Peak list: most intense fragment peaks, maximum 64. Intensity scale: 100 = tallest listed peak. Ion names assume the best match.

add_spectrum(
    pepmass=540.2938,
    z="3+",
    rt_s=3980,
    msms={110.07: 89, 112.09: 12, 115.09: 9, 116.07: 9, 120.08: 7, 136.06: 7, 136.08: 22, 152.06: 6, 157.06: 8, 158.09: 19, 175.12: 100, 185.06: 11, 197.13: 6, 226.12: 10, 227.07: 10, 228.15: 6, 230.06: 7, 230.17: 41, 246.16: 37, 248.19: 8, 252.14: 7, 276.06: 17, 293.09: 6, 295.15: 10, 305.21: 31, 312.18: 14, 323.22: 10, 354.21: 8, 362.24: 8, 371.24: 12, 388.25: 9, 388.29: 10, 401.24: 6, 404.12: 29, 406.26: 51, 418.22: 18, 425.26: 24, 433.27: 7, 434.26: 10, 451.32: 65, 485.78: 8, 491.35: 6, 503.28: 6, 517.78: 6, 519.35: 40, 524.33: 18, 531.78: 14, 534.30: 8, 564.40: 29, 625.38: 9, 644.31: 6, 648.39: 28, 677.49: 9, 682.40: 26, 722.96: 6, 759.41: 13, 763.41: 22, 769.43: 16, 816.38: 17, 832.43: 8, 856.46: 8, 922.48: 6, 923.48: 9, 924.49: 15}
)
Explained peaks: y(1) +R 175.12; y(2) +H 312.18; y(3) +L 425.26; y(4) +V 524.33; y(5) +T 625.38; y(6) +G 682.40; y(7) +S 769.43; y(8) +S 856.46; b(1) +(tmtpro)-T 406.26; b(2) +L 519.35; b(3) +E 648.39; b(4) +D 763.41; y(1)-NH3 158.09; y(2)-NH3 295.15; b(5)-H2O 832.43; a(2) 491.35; H immonium 110.07; R-NH3 immonium 112.09; intact tag 305.21
Sequence: (tmtpro)-TLEDSSGTVLHR (prob. 0.99)
Molecular formula: C62[13C]7H116N18[15N]2O24
Monoisotopic mass: 1617.8647 Da
Error: -3.2 ppm
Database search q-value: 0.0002
Protein's organism: Homo sapiens
Order not fixed by the main ion series: none

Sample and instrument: The sample was sourced from Homo sapiens. Proteolytic enzyme: trypsin. Spectra were acquired by HCD fragmentation; the instrument was Orbitrap Exploris 480.